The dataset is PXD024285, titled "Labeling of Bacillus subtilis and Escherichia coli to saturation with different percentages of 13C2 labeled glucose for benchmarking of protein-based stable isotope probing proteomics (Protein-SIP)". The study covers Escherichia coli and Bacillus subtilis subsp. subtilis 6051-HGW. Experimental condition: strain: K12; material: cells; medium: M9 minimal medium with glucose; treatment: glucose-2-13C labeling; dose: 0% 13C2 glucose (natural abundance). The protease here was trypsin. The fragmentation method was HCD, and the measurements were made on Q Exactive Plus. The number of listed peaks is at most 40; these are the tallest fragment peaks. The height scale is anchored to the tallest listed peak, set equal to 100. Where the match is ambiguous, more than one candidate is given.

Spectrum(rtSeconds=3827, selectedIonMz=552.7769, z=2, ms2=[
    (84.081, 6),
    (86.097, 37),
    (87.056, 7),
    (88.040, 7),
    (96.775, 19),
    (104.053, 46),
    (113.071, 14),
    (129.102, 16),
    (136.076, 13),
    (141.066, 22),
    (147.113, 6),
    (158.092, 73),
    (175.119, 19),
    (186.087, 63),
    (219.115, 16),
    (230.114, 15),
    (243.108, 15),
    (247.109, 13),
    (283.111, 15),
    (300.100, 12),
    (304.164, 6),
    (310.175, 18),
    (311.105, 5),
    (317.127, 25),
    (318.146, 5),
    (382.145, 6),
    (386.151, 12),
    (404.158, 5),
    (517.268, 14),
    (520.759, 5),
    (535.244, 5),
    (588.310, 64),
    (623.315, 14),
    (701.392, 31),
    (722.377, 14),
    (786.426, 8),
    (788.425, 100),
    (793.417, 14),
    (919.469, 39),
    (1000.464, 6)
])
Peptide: NAMSIANVER
Reliability: very strong
Other candidates: none close
Theoretical neutral mass: 1103.5393 Da; Precursor mass error: -0.1 ppm; Intensity explained: 67%; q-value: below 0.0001; Protein match: Tellurite methyltransferase (tehB, P25397); Position in protein: 61-70; Measured neutral mass: 1103.539 Da; Residues whose order the peaks leave open: N1-A2, N7-V8
Identified fragments: 175.119 = y(1) | 304.164 = y(2) | 517.268 = y(4) | 588.310 = y(5) | 701.392 = y(6) | 788.425 = y(7) | 919.469 = y(8) | 186.087 = b(2) | 317.127 = b(3) | 404.158 = b(4) | 300.100 = b(3)-NH3 | 386.151 = b(4)-H2O | 87.056 = a(1) | 158.092 = a(2) | 86.097 = imm. L/I | 104.053 = imm. M